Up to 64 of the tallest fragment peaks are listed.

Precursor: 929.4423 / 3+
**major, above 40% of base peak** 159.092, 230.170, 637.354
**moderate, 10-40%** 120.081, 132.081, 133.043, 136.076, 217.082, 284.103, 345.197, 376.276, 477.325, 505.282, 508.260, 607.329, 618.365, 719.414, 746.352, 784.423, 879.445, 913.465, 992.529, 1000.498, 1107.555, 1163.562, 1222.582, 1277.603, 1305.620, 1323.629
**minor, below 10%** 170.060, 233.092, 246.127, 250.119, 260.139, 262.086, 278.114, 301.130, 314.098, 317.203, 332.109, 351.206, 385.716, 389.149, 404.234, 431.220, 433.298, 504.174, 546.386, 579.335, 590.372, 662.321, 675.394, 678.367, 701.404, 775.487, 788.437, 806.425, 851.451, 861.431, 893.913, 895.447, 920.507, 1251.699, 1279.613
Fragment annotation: 120.081 = imm. F, 133.043 = imm. C(cam), 136.076 = imm. Y, 159.092 = imm. W, 217.082 = internal DT, 230.170 = tag ion, 250.119 = internal NY-CO, 262.086 = internal TC(+57.02), 278.114 = internal NY, 301.130 = internal WN, 314.098 = internal DDT-H2O, 317.203 = b1, 332.109 = internal DDT, 376.276 = y1, 389.149 = internal C(+57.02)LD, 404.234 = b2, 477.325 = y2, 504.174 = internal C(+57.02)LDD, 505.282 = b3, 590.372 = a4, 618.365 = b4, 637.354 = y3, 701.404 = b5-H2O, 719.414 = b5, 784.423 = y4, 851.451 = a6, 861.431 = b6-H2O, 879.445 = b6, 895.447 = y5-H2O, 913.465 = y5, 992.529 = b7, 1000.498 = y6, 1107.555 = b8, 1163.562 = y7, 1222.582 = b9, 1277.603 = y8, 1305.620 = b10-H2O, 1323.629 = b10
Proposed sequence: (+229.16)-SSTLTC(+57.02)LDDTWNYSEFC(+57.02)TK(+229.16) (0.99)
Modifications: a TMT 6/10/11-plex tag on the N-terminus, carbamidomethylation on C6, carbamidomethylation on C17 and a TMT 6/10/11-plex tag on K19; Elemental formula: C115[13C]8H186N26[15N]2O41S2; Theoretical neutral mass: 2785.2981 Da; Precursor error: +2.5 ppm; Share of listed intensity explained: 79%; Protein match: Complement component 4 binding protein alpha (LOC100855476, A0A8C0YYV5); Protein positions: 98-116; Order taken from the database: none
Likely co-fragmented peptide: (+229.16)-DYVAQFEASALGK(+229.16)/2 at m/z 929.01, with 433.298 = y2, 508.260 = b2, 607.329 = b3, 678.367 = b4, 775.487 = y6, 806.425 = b5

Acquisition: The sample under study is from Canis lupus. Serum proteomes of dogs were compared across four groups: healthy controls, idiopathic epilepsy with antiepileptic medication, idiopathic epilepsy without medication, and structural epilepsy. Samples were labeled with TMT six-plex and pooled with an internal standard. Sample details: material: serum. Protein digestion was performed with trypsin. Mass spectrometer: Q Exactive.